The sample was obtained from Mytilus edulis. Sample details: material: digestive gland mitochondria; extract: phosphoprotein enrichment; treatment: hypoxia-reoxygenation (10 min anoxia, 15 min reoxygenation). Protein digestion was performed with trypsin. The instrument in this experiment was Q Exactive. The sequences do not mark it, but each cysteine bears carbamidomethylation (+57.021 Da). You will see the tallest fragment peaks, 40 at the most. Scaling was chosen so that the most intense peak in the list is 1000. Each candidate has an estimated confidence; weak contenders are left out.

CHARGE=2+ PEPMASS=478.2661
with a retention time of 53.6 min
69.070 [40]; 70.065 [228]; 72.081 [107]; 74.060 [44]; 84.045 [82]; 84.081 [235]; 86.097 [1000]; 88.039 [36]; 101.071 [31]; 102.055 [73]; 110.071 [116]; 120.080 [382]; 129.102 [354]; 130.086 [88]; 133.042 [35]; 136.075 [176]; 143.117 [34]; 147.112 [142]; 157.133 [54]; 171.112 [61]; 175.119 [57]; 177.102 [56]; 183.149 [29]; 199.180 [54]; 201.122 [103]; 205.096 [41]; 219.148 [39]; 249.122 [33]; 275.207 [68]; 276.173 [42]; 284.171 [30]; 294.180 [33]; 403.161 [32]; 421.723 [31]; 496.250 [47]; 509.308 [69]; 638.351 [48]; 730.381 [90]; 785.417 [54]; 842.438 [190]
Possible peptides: {"IGFESFKK": 0.99}
Calculated mass: 954.5175 Da; Precursor mass error: +0.2 ppm; Protein match: NAD(P)H oxidase (H2O2-forming) (MEDL_7909, A0A8S3QDP3); Location: 968-975; Taxon: Mytilus edulis; Neutral mass: 954.518 Da; Order taken from the database: S5-F6
Peak assignments:
- imm(E-H2O), 84.045
- imm(K-NH3), 84.081
- imm(L/I), 86.097
- imm(E), 102.055
- imm(F), 120.080
- y1-H2O, 129.102
- y1-NH3, 130.086
- a2, 143.117
- y1, 147.112
- b2, 171.112
- GF-CO internal, 177.102
- GF internal, 205.096
- y2, 275.207
- y7^2, 421.723
- y4, 509.308
- y5, 638.351
- y6, 785.417
- y7, 842.438